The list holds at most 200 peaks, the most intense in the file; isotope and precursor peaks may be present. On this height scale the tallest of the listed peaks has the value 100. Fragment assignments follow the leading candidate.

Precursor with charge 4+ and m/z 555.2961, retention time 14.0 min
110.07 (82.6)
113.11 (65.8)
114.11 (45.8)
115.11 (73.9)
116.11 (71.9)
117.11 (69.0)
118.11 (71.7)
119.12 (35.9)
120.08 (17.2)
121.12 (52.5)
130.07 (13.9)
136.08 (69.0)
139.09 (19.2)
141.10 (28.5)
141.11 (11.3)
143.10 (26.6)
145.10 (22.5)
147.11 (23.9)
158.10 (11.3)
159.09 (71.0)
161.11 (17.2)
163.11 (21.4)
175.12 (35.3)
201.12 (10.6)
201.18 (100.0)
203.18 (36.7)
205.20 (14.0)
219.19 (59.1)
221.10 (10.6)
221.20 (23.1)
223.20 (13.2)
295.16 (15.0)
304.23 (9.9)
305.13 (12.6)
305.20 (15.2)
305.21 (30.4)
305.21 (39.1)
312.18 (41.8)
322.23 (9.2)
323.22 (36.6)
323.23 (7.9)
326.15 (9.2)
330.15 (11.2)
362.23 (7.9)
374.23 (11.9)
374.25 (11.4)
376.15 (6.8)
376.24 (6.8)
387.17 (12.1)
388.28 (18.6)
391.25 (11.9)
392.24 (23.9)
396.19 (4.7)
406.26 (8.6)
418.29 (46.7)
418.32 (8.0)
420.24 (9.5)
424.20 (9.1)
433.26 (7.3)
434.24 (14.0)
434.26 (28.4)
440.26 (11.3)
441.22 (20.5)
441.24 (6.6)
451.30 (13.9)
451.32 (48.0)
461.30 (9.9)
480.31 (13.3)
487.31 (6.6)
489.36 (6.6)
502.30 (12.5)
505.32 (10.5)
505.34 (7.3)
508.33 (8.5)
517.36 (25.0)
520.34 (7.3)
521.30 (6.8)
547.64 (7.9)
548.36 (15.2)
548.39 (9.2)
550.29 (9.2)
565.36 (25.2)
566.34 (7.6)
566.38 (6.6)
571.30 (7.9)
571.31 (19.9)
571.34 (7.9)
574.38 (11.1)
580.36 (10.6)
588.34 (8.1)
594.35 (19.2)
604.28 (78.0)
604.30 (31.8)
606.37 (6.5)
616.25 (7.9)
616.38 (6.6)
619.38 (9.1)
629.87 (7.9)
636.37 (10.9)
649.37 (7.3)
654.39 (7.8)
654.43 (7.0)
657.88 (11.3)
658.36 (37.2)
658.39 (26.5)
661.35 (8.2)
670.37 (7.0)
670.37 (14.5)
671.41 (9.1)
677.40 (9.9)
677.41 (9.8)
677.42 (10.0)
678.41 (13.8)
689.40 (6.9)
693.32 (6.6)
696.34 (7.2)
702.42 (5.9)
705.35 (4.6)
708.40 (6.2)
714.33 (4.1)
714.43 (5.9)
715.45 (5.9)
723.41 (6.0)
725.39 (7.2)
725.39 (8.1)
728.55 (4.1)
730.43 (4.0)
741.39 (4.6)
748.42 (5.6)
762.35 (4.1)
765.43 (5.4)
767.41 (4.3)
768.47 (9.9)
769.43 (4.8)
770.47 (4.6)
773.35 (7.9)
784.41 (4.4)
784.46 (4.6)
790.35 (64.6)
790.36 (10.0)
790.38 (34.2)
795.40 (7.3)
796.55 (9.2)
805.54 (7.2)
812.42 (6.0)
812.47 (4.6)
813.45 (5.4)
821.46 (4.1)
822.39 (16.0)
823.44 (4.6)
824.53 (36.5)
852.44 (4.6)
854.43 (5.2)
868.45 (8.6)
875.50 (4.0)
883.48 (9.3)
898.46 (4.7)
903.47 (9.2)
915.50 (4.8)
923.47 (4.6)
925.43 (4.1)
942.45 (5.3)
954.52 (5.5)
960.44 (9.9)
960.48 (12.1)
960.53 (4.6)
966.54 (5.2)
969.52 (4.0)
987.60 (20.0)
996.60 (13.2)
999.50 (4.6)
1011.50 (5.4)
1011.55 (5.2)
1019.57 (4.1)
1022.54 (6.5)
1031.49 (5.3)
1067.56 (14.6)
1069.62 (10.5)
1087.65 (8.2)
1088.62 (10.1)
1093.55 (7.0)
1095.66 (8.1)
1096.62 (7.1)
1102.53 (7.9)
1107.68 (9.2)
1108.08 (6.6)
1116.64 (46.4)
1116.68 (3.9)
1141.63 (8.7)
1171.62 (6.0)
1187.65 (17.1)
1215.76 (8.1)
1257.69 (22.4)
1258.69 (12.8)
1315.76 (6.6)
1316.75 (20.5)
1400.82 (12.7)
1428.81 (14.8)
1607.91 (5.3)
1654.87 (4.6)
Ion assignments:
| m/z | ion |
|---|---|
| 175.12 | y1 |
| 312.18 | y2 |
| 441.22 | y3 |
| 604.28 | y4 |
| 790.36 | y5 |
| 960.48 | y7 |
| 1031.49 | y8 |
| 1102.53 | y9 |
| 392.24 | b1 |
| 824.53 | b2 |
| 987.60 | b3 |
| 1116.64 | b4 |
| 594.35 | b5²⁺ |
| 629.87 | b6²⁺ |
| 1315.76 | b7 |
| 658.36 | b7²⁺ |
| 1428.81 | b8 |
| 1022.54 | b12²⁺ |
| 424.20 | y3-NH3 |
| 387.17 | y5-NH3²⁺ |
| 942.45 | y7-H2O |
| 649.37 | b7-H2O²⁺ |
| 796.55 | a2 |
| 1400.82 | a8 |
| 110.07 | H immonium |
| 136.08 | Y immonium |
| 159.09 | W immonium |
| 305.21 | intact tag |
| 113.11 | tag reporter |
| 114.11 | tag reporter |
| 115.11 | tag reporter |
| 116.11 | tag reporter |
| 117.11 | tag reporter |
| 118.11 | tag reporter |
| 119.12 | tag reporter |
| 121.12 | tag reporter |
Sequences that fit:
- (itraq8)-SK(itraq8)YEAAGIWYEHR (high)
Elemental formula: C88[13C]14H152N26[15N]2O27
Calculated monoisotopic mass: 2217.1792 Da
Precursor error: -10.8 ppm
Bonds covered: 12 of 12

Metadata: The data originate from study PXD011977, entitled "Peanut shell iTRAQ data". The origin of the sample is Arachis hypogaea. Sample details: run type: fraction series; material: shell; extract: high-pH reversed-phase peptide fraction; itraq channels: mixed treatment conditions. Digestion was done with trypsin. Spectrometer: TripleTOF 5600.